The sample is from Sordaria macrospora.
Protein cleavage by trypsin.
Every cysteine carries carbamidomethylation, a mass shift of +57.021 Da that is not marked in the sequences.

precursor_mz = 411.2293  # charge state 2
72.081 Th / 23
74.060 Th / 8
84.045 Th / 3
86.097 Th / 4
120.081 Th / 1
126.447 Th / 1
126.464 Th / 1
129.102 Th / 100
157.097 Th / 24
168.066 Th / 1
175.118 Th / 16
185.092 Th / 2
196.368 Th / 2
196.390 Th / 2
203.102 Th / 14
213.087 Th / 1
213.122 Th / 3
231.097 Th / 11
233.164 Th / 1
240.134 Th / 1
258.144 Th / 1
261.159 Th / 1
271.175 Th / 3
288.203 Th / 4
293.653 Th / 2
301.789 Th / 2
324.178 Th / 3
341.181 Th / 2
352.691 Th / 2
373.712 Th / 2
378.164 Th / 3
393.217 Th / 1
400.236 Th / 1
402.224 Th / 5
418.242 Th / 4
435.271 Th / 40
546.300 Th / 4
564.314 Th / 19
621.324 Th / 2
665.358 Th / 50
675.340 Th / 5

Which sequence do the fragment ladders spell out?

The precursor at m/z 411.2293, charge 2+, has a neutral mass of 820.444 Da.

y ladder, starting at 19.018 for water plus a proton, read from the C-terminus:
y1 175.118: +156.100 = R
y2 288.203: +113.085 = L/I
y3 435.271: +147.068 = F
y4 564.314: +129.043 = E
y5 665.358: +101.044 = T
From the final y ion to the whole peptide (MH+): 156.09 = a gap, perhaps R, or G + V

Take a proton (1.007) as the start and read the b series from the N-terminus:
b 157.097: +156.090 = a gap, perhaps R, or G + V
b 258.144: +101.047 = T

What the steps support is {156.090}TEFLR; they leave the rest open. I and L are not distinguished.

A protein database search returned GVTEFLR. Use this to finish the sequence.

156.090 = GV (calculated 156.090)
Calculated mass 820.444 Da; observed 820.444 Da.

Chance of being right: 99%
Labelled peaks:
72.081: immonium V
74.060: immonium T
84.045: immonium E-H2O
86.097: immonium L/I
120.081: immonium F
129.102: a(2)
157.097: b(2)
175.118: y(1)
203.102: internal-TE-CO
213.087: internal-TE-H2O
231.097: internal-TE
233.164: internal-FL-CO
240.134: b(3)-H2O
258.144: b(3)
261.159: internal-FL
271.175: y(2)-NH3
288.203: y(2)
324.178: y(5)-H2O²⁺
373.712: y(6)-H2O²⁺
378.164: internal-TEF
402.224: p-H2O²⁺
418.242: y(3)-NH3
435.271: y(3)
546.300: y(4)-H2O
564.314: y(4)
665.358: y(5)